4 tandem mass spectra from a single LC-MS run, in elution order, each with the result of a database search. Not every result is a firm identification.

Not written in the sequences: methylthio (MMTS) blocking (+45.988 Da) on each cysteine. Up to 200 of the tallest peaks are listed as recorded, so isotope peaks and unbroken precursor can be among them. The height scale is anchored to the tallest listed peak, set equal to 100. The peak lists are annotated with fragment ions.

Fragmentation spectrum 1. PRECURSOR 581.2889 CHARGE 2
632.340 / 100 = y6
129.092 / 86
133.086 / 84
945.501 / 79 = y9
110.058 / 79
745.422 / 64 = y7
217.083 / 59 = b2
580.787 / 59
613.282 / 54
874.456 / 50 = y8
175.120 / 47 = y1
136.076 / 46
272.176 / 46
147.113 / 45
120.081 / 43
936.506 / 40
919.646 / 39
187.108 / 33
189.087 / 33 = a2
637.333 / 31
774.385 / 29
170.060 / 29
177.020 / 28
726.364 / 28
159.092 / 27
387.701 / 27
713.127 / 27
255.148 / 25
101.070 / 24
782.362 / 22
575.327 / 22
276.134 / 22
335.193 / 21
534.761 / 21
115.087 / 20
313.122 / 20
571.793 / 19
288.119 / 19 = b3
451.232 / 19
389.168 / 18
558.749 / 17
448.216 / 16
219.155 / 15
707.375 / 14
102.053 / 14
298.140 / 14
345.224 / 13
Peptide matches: {"SEAELGDALTR": "more likely than not, 80%", "another sequence or form": "less likely, 20%"}
Neutral mass: 1160.563 Da

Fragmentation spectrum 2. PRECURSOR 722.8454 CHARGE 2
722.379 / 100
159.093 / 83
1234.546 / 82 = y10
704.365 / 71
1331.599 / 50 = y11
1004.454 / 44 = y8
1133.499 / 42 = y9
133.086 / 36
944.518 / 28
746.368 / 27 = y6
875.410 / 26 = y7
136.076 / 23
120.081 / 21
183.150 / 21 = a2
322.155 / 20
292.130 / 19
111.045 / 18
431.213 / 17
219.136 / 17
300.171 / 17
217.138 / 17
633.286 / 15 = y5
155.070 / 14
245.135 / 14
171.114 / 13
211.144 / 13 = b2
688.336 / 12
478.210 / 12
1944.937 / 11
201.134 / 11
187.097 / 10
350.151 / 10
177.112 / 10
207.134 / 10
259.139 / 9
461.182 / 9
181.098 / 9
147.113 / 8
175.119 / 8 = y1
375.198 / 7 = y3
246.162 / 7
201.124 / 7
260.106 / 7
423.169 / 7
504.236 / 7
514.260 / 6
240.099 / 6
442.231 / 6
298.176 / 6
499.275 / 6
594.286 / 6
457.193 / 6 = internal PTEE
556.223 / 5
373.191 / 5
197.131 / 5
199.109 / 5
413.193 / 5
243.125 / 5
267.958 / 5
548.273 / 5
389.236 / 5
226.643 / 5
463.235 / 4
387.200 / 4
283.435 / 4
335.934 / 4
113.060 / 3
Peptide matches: {"LPTEEELEEEAR": "almost certain, 99%"}
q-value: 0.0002
Neutral mass: 1443.676 Da
Order not fixed by the main ion series: E10-A11

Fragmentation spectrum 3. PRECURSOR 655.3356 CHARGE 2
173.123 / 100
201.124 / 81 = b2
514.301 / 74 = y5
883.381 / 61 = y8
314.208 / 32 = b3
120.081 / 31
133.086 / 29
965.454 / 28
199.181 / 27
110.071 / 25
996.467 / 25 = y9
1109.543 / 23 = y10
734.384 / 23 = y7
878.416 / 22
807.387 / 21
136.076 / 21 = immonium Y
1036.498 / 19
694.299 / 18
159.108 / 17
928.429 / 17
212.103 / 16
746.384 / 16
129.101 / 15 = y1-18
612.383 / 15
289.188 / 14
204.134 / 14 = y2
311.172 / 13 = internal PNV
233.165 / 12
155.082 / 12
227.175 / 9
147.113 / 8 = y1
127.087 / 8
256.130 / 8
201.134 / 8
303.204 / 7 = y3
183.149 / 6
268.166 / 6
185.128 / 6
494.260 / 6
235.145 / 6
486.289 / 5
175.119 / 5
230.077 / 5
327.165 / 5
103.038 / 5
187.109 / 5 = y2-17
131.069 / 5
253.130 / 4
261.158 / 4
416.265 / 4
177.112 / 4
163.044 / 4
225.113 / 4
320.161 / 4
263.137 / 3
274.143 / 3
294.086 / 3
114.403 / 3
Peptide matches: {"TVLICGYPNVGK": "almost certain, 99%"}
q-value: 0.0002
Neutral mass: 1308.657 Da
Order not fixed by the main ion series: T1-V2, G6-Y7, P8-N9

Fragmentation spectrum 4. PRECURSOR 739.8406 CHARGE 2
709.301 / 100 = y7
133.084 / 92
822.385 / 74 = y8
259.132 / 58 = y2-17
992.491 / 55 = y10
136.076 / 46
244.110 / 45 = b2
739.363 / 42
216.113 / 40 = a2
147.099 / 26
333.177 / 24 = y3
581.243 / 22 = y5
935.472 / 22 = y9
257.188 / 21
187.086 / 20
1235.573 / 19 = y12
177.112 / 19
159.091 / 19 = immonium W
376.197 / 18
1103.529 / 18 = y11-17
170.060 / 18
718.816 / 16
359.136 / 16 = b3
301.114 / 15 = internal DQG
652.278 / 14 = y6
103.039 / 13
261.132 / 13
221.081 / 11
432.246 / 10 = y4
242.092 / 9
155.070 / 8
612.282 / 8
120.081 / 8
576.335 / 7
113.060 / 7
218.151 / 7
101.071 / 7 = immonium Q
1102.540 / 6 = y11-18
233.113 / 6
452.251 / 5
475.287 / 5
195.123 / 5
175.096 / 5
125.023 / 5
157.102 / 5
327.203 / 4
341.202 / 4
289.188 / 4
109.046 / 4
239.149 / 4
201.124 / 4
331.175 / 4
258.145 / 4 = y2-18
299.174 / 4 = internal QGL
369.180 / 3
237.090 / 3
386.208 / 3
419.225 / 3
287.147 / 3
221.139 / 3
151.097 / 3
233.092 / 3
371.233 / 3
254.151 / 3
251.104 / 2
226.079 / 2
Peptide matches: {"GWDQGLLGACVGEK": "almost certain, 99%"}
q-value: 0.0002
Neutral mass: 1477.667 Da
Order not fixed by the main ion series: G1-W2, G12-K14

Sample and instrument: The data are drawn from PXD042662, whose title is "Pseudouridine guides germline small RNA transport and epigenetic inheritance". The sample originates from Arabidopsis thaliana. Sample conditions: extract: anti-GFP immunoprecipitation. Protease: trypsin. The instrument used was Orbitrap Exploris 480.